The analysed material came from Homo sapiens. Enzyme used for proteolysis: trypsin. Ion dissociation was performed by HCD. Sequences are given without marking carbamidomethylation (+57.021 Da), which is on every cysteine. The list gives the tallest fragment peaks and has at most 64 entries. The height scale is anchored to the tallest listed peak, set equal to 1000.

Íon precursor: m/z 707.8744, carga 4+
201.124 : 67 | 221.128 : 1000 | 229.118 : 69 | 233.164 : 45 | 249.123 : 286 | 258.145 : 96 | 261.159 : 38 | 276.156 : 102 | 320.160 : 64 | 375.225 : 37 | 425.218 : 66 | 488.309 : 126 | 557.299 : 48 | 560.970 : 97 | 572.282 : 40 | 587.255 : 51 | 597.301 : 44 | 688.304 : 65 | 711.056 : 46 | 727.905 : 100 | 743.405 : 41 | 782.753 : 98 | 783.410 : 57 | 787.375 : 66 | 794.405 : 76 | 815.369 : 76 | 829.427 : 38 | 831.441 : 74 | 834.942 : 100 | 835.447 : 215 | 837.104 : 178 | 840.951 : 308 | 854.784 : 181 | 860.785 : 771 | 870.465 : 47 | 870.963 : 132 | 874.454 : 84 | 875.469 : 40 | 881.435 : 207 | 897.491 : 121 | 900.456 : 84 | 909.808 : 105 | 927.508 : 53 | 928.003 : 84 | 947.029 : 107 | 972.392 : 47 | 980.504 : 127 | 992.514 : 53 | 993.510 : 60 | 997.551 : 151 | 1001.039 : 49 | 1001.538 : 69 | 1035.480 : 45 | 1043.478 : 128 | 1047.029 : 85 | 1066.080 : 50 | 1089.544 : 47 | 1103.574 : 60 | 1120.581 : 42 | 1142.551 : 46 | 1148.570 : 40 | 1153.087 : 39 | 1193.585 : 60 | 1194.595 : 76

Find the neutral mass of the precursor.
It comes to 2827.468 Da, via (m/z − 1.00728) × 4.

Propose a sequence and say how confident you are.
* TFAYTNHTVLPEALERWPVDLVEK, 99%

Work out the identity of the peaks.
201.12 internal TV
221.13 a_2
229.12 internal DL
249.12 b_2
258.15 y_2-H2O
276.16 y_2
320.16 b_3
375.23 y_3
488.31 y_4
560.97 y_14(3+)
711.06 y_18(3+)
727.91 y_12(2+)
782.75 y_20(3+)
837.10 y_21(3+)
840.95 y_14(2+)
860.79 y_22(3+)
897.49 y_15(2+)
909.81 y_23(3+)
947.03 y_16(2+)
997.55 y_17(2+)
1035.48 b_9
1066.08 y_18(2+)
1120.58 a_10
1148.57 b_10